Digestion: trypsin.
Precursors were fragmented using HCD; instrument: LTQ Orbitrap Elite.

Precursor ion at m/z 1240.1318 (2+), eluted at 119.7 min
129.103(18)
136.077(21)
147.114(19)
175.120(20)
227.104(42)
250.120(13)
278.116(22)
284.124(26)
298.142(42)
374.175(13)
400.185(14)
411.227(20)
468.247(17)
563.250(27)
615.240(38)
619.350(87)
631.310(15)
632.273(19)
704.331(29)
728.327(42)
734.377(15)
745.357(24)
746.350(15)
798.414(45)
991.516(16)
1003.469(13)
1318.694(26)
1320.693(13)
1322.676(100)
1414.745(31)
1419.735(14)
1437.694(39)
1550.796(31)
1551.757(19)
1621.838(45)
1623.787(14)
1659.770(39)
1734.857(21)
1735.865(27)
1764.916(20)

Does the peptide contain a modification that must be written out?
None to report.

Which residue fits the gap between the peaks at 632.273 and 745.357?
The distance between the peaks is 113.084, which fits the residue mass of leucine or isoleucine (L/I), 113.084.

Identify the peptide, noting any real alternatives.
* NYGPEALIAIDPAYEKDPEFVK, high, 99%

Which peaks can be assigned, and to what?
147.114: y(1) | 619.350: y(5) | 734.377: y(6) | 991.516: y(8) | 1322.676: y(11) | 1437.694: y(12) | 1550.796: y(13) | 278.116: b(2) | 632.273: b(6) | 745.357: b(7) | 129.103: y(1)-H2O | 615.240: b(6)-NH3 | 728.327: b(7)-NH3 | 250.120: a(2) | 227.104: int(PE) | 284.124: int(GPE) | 298.142: int(PEA) | 374.175: int(PEF) | 411.227: int(PEAL) | 704.331: int(PAYEKD) | 136.077: Y immonium

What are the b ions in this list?
b2, b6 and b7.

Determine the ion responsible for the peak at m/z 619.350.
Identity of m/z 619.350: y(5) - the last 5 residues (PEFVK), charge 1+.

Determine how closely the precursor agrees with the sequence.
The m/z calculates to 1240.1232, so the error is +6.9 ppm.